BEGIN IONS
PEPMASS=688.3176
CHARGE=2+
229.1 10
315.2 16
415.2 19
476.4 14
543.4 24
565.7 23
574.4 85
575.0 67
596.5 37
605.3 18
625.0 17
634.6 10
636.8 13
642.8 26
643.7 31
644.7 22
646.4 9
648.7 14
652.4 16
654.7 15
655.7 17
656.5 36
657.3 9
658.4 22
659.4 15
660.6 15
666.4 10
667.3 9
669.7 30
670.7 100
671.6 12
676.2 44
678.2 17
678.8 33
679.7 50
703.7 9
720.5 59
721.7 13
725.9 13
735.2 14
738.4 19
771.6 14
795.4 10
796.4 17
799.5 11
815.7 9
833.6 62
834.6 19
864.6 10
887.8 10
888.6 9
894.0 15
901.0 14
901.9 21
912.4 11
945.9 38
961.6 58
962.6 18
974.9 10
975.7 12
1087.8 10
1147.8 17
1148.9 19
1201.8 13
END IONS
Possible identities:
1) DIWQLDEWDR 99%
Modified residues: none
Elemental formula: C62H86N16O20
Monoisotopic mass: 1374.6204 Da
Precursor error: +0.2 ppm
Intensity explained: 36%
Cleavages seen: 7 of 9
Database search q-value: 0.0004
Precursor neutral mass: 1374.621 Da
Stretches of unproven order: D1-I2, W8-D9
Fragment matches:
229.1	b2
415.2	b3
476.4	y3
543.4	b4
574.4	y8 2+
605.3	y4
656.5	b5
657.3	b5 isotope
679.7	parent-H2O 2+
720.5	y5
771.6	b6
833.6	y6
834.6	y6 isotope
961.6	y7
962.6	y7 isotope
1147.8	y8
1201.8	b9

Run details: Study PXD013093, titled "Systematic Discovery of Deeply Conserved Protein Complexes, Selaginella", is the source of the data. Species of origin: Selaginella moellendorffii. Conditions of this sample: run type: fraction series; material: green tissue; extract: native protein extract, size exclusion chromatography; fraction: SEC fraction 03. The enzyme used for digestion was trypsin. Instrument | Orbitrap Fusion Lumos. The fragment scans are low resolution (about ±0.5 m/z).